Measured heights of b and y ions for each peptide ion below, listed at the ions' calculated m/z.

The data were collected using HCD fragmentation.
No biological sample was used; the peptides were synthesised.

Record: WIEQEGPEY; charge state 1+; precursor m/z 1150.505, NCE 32
182.081 <3> = y1
300.171 <83> = b2
311.124 <8> = y2
408.177 <100> = y3
429.213 <54> = b3
465.198 <46> = y4
557.272 <23> = b4
594.241 <10> = y5
686.314 <16> = b5
722.299 <5> = y6
743.336 <5> = b6
840.389 <1> = b7
851.342 <2> = y7
969.431 <1> = b8

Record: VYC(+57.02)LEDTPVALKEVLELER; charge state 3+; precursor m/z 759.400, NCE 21
175.119 <1> = y1
263.139 <46> = b2
417.246 <3> = y3
423.170 <50> = b3
508.293 <3> = y8 2+
536.254 <11> = b4
546.288 <2> = y4
564.835 <1> = y9 2+
600.353 <3> = y10 2+
659.372 <6> = y5
665.296 <7> = b5
698.414 <11> = y12 2+
748.938 <13> = y13 2+
780.323 <3> = b6
806.451 <34> = y14 2+
809.413 <2> = b14 2+
870.973 <61> = y15 2+
881.371 <2> = b7
887.483 <3> = y7
927.515 <70> = y16 2+
1007.530 <100> = y17 2+
1089.062 <6> = y18 2+

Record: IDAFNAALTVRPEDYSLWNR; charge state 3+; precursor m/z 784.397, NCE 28
175.119 <8> = y1
229.118 <50> = b2
300.155 <47> = b3
447.224 <6> = b4
561.267 <5> = b5
632.304 <6> = b6
668.326 <8> = y10 2+
699.872 <5> = b13 2+
717.860 <11> = y11 2+
768.384 <41> = y12 2+
824.926 <54> = y13 2+
838.421 <11> = y6
860.444 <79> = y14 2+
895.963 <58> = y15 2+
952.984 <100> = y16 2+
1026.519 <41> = y17 2+
1062.037 <46> = y18 2+
1119.551 <35> = y19 2+
1179.543 <8> = y9